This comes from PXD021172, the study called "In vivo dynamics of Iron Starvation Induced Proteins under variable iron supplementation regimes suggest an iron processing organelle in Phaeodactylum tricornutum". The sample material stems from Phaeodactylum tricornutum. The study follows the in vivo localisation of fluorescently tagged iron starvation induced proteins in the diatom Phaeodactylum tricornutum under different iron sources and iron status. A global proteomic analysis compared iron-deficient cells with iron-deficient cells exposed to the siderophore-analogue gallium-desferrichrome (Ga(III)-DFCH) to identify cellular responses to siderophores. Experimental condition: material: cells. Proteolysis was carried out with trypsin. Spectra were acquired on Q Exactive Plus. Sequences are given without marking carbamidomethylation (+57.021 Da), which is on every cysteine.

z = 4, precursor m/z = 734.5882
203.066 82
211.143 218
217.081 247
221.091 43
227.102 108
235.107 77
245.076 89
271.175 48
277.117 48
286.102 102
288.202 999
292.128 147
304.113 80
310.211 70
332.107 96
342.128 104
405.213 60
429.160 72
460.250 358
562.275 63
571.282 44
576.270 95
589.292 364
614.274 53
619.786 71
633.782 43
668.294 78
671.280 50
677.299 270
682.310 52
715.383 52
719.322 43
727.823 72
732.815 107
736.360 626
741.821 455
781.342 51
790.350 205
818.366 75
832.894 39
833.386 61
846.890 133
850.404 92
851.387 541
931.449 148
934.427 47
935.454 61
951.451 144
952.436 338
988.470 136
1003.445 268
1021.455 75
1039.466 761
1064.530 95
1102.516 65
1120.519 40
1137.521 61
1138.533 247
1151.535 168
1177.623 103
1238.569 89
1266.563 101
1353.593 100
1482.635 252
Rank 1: no peptide assigned
Measured neutral mass: 2934.324 Da